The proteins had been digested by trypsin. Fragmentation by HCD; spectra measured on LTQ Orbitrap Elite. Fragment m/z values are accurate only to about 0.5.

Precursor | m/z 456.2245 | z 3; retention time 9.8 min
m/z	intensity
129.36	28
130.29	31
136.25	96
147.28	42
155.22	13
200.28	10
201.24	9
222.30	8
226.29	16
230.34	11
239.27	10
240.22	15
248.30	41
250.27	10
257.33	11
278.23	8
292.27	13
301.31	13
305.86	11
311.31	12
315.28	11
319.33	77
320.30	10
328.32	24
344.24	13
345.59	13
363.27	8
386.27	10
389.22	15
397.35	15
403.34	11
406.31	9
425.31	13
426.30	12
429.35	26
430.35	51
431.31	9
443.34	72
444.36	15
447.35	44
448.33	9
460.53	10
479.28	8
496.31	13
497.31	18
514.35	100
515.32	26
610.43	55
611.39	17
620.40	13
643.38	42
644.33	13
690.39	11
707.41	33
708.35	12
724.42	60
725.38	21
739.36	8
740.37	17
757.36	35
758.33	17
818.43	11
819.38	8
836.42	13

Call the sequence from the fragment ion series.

The precursor, m/z 456.2245 with charge state 3+, has neutral mass 1365.652 Da.

y series from the C-terminal end, starting value H2O + H+ (19.018):
y1 147.28: +128.26 = K/Q
y2 248.30: +101.02 = T
y3 319.33: +71.03 = A
y4 447.35: +128.02 = K/Q
y5 610.43: +163.08 = Y
y6 724.42: +113.99 = N
From the final y ion to the full peptide (MH+): 642.24 = a stretch that the mass alone does not identify

b series, read from the N-terminus, starting from a proton (1.007):
b2 257.33: +256.32 = tentatively K/Q + K/Q
b3 328.32: +70.99 = A
b4 443.34: +115.02 = D
b5 514.35: +71.01 = A
b6 643.38: +129.03 = E
b7 757.36: +113.98 = N

What the steps support is [256.32 Da]ADAENY(K/Q)AT(K/Q); they leave the rest open.

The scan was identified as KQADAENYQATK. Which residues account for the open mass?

256.32: KQ, 256.154 by calculation
Calculated mass 1365.652 Da; observed 1365.652 Da.

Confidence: 99%
Fragment ions: 147.28 -> y1; 248.30 -> y2; 319.33 -> y3; 447.35 -> y4; 610.43 -> y5; 724.42 -> y6; 257.33 -> b2; 129.36 -> b2(2+); 328.32 -> b3; 443.34 -> b4; 222.30 -> b4(2+); 514.35 -> b5; 643.38 -> b6; 757.36 -> b7; 301.31 -> y3-H2O; 429.35 -> y4-H2O; 430.35 -> y4-NH3; 239.27 -> b2-H2O; 240.22 -> b2-NH3; 311.31 -> b3-NH3; 425.31 -> b4-H2O; 496.31 -> b5-H2O; 497.31 -> b5-NH3; 136.25 -> Y immonium; 431.31 -> y4-NH3 M+1; 444.36 -> b4 M+1; 448.33 -> y4 M+1; 515.32 -> b5 M+1; 611.39 -> y5 M+1; 644.33 -> b6 M+1; 725.38 -> y6 M+1; 758.33 -> b7 M+1